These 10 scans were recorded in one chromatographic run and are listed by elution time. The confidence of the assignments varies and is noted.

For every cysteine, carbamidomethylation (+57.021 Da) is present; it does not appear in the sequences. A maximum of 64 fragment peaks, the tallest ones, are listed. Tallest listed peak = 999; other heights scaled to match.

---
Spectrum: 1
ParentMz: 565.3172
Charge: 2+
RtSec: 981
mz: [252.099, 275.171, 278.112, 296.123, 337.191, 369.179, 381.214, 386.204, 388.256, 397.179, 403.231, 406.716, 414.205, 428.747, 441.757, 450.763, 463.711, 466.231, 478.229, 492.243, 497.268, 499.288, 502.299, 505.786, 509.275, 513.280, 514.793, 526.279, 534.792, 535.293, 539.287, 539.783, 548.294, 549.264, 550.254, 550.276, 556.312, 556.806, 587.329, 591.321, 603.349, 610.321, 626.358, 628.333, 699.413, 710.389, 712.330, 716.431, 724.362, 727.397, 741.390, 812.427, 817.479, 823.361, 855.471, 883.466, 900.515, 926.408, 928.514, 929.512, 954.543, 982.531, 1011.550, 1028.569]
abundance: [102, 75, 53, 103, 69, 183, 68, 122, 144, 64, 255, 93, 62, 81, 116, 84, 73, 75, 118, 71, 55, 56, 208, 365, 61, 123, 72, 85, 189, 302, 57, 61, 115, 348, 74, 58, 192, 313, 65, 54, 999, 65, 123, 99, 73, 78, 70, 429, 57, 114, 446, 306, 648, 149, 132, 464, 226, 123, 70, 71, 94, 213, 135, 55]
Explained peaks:
ion	m/z
y6	603.349
y8	817.479
y7	716.431
y10-H2O²⁺	505.786
precursor-NH3²⁺	556.806
y4	403.231
y9	900.515
y5	502.299
precursor-H2O²⁺	556.312
y10-NH3	1011.550
b8	855.471
y4-NH3	386.204
y9-H2O²⁺	441.757
b7	727.397
b3-NH3	296.123
b6	628.333
y9²⁺	450.763
y3	275.171
y7-NH3	699.413
y10²⁺	514.793
b6-H2O	610.321
b4-NH3	397.179
b4	414.205
b5-H2O	509.275
y10	1028.569
Top hit: TQT(-h2o)TITVQGAK
P(correct): 0.90
Alternatives: n/a
Cleavages seen: 8 of 10; Observed mass: 1128.620 Da

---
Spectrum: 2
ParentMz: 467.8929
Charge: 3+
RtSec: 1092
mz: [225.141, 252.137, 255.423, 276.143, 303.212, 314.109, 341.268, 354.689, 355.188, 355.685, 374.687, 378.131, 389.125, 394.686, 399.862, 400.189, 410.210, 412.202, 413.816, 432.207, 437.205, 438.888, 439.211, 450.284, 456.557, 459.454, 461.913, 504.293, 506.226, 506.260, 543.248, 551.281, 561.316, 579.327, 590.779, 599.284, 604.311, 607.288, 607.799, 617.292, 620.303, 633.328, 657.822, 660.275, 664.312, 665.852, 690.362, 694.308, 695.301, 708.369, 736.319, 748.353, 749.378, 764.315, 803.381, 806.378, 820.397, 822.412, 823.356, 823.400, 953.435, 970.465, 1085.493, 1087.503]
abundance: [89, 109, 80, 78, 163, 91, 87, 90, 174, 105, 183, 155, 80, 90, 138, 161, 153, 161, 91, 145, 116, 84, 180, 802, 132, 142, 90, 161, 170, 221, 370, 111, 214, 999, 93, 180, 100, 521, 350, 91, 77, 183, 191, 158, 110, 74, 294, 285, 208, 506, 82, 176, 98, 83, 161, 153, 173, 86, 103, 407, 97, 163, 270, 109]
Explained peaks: no assignments
Top hit: unidentified
Observed mass: 1400.657 Da

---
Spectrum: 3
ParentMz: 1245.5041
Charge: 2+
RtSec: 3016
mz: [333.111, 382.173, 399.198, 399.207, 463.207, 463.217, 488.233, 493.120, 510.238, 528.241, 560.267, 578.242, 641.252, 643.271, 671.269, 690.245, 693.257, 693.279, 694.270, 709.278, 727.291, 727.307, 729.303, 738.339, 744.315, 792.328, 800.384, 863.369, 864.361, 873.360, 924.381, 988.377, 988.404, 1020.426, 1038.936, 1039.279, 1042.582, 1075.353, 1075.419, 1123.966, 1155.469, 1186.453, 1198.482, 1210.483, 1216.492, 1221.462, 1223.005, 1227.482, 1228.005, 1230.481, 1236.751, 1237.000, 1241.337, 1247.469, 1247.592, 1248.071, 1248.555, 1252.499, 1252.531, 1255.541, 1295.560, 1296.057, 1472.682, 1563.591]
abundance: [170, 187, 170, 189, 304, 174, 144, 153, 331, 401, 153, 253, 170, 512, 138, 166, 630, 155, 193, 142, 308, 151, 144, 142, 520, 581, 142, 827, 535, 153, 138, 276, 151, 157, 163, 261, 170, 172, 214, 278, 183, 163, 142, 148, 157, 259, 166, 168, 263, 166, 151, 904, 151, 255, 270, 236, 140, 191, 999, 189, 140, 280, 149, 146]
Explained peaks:
ion	m/z
y10	1252.531
precursor-NH3²⁺	1237.000
y7	863.369
y5	693.257
y6	792.328
b7	744.315
b6	643.271
b5	528.241
b5-H2O	510.238
b7-NH3	727.291
y3	463.207
y19²⁺	1123.966
b9	988.377
b11-NH3	1221.462
y4	578.242
b10	1075.419
y9	1155.469
internal YEAV	463.217
internal NNGI	399.198
b8	873.360
y15²⁺	924.381
Top hit: ENNGIDTEDSYPYEAVDN(deam)QCR
P(correct): 0.75
Alternatives: ENNGIDTEDSYPYEAVDNQCR(cit) (0.20)
The fragments leave the site open.
Observed mass: 2488.994 Da

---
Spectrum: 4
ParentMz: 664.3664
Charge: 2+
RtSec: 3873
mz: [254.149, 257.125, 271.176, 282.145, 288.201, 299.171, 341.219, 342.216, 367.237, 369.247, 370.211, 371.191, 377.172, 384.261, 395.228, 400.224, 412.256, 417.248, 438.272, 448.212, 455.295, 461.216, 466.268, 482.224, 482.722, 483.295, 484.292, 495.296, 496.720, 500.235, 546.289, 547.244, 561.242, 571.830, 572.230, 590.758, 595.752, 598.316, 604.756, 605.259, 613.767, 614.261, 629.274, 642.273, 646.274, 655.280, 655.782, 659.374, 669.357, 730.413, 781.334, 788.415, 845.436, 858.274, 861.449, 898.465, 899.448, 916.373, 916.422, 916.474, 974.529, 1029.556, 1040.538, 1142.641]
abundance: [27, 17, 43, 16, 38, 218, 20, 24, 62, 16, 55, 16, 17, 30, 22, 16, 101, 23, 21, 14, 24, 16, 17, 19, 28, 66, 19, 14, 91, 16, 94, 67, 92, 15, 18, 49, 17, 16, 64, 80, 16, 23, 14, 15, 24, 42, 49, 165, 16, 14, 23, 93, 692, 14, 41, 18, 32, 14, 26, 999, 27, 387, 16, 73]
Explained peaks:
ion	m/z
y8	916.474
y7	845.436
y9	1029.556
b3	299.171
y5	659.374
b4	412.256
y4	546.289
y6	788.415
y10	1142.641
b5	483.295
a3	271.176
y2	288.201
y8-NH3	899.448
a4	384.261
a5	455.295
y3	417.248
b4-NH3	395.228
internal NLI	341.219
y8-H2O	898.465
b5-NH3	466.268
b7	669.357
internal IAGE	371.191
y3-NH3	400.224
b3-NH3	282.145
b10	1040.538
y10²⁺	571.830
Top hit: ANLIAGEIEELR
P(correct): 0.75
Alternatives: anything else (0.25)
Observed mass: 1326.718 Da

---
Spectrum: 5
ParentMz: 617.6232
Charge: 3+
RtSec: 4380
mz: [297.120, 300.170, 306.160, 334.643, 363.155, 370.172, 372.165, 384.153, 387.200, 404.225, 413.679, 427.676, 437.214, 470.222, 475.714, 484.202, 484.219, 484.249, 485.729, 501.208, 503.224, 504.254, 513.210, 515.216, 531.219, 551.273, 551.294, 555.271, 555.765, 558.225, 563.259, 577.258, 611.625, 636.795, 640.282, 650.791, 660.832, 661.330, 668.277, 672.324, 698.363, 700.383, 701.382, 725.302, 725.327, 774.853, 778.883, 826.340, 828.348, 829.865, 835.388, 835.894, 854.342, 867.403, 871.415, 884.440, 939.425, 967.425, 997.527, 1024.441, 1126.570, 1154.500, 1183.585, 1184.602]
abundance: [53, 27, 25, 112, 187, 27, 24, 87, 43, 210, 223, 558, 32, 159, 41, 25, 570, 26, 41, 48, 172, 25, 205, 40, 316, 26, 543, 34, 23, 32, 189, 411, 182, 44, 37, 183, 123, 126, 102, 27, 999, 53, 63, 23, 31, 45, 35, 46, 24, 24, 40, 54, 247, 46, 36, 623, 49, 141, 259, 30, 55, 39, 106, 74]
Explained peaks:
ion	m/z
y5	698.363
y6	884.440
b9²⁺	484.219
b8²⁺	427.676
y4	551.294
b10²⁺	577.258
b5	531.219
y7	997.527
b8	854.342
y3	404.225
b5-H2O	513.210
b7²⁺	363.155
b11²⁺	650.791
precursor-H2O³⁺	611.625
a5	503.224
b9	967.425
y10²⁺ isotope	661.330
y10²⁺	660.832
b6²⁺	334.643
y9	1183.585
b6	668.277
b4	384.153
y8	1126.570
b3	297.120
b13²⁺	774.853
y3-NH3	387.200
a6	640.282
y8-NH3²⁺	555.271
internal HGEL	437.214
internal LW	300.170
internal SFH	372.165
b14-H2O²⁺	829.865
b7	725.302
Top hit: QAD(-h2o)SFHGELWFFTQR
P(correct): 0.40
Alternatives: QADS(-h2o)FHGELWFFTQR (0.35); anything else (0.25)
The fragments leave the site open.
Observed mass: 1849.848 Da

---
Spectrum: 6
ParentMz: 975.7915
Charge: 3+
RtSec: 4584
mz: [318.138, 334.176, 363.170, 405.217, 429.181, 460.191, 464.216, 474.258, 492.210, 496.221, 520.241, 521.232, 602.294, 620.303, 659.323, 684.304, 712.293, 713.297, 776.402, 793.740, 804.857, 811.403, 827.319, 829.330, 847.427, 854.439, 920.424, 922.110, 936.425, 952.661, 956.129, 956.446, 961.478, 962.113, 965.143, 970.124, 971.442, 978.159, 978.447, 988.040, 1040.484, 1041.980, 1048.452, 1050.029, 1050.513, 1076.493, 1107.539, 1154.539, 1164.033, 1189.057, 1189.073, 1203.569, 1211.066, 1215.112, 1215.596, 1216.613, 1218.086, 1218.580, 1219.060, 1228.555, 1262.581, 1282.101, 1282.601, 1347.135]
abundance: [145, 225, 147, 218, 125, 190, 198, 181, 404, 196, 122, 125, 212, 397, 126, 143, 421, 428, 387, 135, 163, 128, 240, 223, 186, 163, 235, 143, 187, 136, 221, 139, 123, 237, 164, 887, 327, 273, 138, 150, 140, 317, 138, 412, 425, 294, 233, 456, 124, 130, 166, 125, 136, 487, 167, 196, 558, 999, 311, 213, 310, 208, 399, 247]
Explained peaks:
ion	m/z
precursor-NH3³⁺	970.124
b21²⁺	1154.539
b7	712.293
y18²⁺	1050.029
b5	492.210
y22²⁺ isotope	1282.601
b8	827.319
y19²⁺	1107.539
y22²⁺	1282.101
a5	464.216
y20²⁺	1189.073
b4	363.170
a7	684.304
b19²⁺	1040.484
y11²⁺	659.323
Top hit: YAGAEGYDPALNCLLD(me)RDAIDDQLDK
P(correct): 0.10
Alternatives: YAGAEGYDPALNCLLDRD(me)AIDDQLDK (0.10); YAGAEGYDPALNCLLDR(me)DAIDDQLDK (0.05); anything else (0.75)
The fragments leave the site open.
Observed mass: 2924.353 Da

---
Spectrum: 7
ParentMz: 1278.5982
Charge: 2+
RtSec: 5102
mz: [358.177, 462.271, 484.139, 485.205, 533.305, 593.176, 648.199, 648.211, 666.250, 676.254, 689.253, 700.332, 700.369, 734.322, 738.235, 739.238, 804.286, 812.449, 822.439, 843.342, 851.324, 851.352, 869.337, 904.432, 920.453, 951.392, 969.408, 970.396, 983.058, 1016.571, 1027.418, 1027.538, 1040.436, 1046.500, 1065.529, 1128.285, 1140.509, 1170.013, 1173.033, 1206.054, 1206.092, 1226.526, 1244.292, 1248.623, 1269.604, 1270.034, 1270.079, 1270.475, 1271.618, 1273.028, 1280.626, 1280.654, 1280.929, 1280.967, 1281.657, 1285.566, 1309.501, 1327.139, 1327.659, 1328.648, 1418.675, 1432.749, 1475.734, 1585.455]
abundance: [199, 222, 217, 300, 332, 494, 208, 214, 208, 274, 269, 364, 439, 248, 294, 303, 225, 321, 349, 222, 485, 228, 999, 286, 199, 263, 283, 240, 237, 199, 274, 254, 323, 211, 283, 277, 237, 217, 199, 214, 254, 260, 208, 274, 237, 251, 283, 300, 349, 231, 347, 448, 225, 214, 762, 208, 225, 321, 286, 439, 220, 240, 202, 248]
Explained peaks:
ion	m/z
b7	869.337
b5	593.176
b7-H2O	851.324
y11	1271.618
y7	812.449
b6-H2O	738.235
precursor-NH3²⁺	1270.079
y9	1027.538
precursor-H2O²⁺	1269.604
y12	1418.675
b20²⁺	1170.013
b11	1285.566
Top hit: ESCESYLVGLFEDTNLCAIHAK
P(correct): 0.60
Alternatives: anything else (0.40)
Observed mass: 2555.182 Da

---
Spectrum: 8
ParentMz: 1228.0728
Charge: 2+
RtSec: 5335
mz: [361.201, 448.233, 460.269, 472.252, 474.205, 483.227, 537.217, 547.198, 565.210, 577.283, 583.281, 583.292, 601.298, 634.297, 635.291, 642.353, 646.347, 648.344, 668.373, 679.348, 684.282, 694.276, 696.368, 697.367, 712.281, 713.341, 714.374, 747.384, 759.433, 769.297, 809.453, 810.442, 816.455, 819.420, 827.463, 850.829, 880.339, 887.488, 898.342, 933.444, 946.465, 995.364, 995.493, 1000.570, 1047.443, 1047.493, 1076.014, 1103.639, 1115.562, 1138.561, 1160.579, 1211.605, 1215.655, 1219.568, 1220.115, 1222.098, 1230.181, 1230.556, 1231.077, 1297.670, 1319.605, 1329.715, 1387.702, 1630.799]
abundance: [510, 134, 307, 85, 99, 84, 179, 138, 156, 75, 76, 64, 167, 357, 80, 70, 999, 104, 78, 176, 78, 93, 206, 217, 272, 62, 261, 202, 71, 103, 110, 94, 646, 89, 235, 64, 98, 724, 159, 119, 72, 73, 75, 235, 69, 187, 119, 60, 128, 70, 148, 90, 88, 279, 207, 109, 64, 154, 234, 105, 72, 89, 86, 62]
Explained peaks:
ion	m/z
y4	646.347
y7	887.488
y6	816.455
y2	361.201
y3	460.269
precursor-NH3²⁺	1219.568
b6	712.281
y8	1000.570
a5	537.217
b8	898.342
b5	565.210
b5-H2O	547.198
b7	769.297
b8-H2O	880.339
b6-H2O	694.276
y11	1329.715
y10	1215.655
a6	684.282
y17²⁺	995.493
b9-NH3	995.364
y5	759.433
Top hit: ASM(ox)CVFGENNNNTIAGIWVWR
P(correct): 0.99
Alternatives: n/a
Cleavages seen: 14 of 20; Observed mass: 2454.131 Da

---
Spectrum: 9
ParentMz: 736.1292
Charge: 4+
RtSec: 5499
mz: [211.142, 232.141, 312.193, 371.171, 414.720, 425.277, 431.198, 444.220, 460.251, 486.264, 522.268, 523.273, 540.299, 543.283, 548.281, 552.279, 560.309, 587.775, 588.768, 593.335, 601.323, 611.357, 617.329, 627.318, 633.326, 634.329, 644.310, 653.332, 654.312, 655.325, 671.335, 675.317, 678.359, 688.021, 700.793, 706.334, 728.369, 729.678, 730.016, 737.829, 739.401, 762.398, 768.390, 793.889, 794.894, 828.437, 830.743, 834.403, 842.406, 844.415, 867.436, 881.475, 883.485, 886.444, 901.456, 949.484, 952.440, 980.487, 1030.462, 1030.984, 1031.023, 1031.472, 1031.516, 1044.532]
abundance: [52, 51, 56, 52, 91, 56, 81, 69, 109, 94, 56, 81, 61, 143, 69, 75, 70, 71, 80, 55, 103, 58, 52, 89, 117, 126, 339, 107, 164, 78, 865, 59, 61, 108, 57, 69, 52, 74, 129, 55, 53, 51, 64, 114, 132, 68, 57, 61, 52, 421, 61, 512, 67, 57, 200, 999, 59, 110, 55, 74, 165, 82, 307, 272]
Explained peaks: no assignments
Top hit: not identified
Observed mass: 2940.488 Da

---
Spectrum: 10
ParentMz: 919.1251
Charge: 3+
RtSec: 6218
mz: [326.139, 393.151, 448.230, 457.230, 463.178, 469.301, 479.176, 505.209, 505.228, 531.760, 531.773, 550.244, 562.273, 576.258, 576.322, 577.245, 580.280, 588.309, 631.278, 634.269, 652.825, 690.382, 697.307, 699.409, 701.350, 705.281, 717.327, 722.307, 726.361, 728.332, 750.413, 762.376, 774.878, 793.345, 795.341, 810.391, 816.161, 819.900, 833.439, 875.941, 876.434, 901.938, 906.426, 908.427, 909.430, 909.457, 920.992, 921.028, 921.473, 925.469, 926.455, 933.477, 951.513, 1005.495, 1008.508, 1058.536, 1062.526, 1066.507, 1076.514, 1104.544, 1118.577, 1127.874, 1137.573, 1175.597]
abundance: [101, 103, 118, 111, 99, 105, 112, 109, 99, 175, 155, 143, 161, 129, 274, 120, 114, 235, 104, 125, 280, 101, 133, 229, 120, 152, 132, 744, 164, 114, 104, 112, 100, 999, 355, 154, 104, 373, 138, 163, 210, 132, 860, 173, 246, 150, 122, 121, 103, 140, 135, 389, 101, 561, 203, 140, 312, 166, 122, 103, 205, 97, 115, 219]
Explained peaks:
ion	m/z
y6	793.345
y7	906.426
y5	722.307
y8	1005.495
b8	933.477
b9	1062.526
y11²⁺	652.825
b10	1175.597
y9	1118.577
y12²⁺	726.361
y4	562.273
y5-NH3	705.281
y3	448.230
internal LIEL	469.301
internal EFDA	463.178
internal LEFD	505.228
Top hit: YPTMVDLIELEFDAIVLACNCVR(me)
P(correct): 0.85
Alternatives: anything else (0.15)
Cleavages seen: 12 of 22; Observed mass: 2754.353 Da

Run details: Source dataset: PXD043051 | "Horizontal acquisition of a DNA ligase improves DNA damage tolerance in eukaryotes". Taxonomy: Adineta vaga. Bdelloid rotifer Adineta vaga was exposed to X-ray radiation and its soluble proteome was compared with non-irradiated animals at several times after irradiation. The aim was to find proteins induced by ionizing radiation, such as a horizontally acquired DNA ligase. Sample conditions: material: whole animal soluble protein extract. Digest: trypsin. MS used: timsTOF Pro.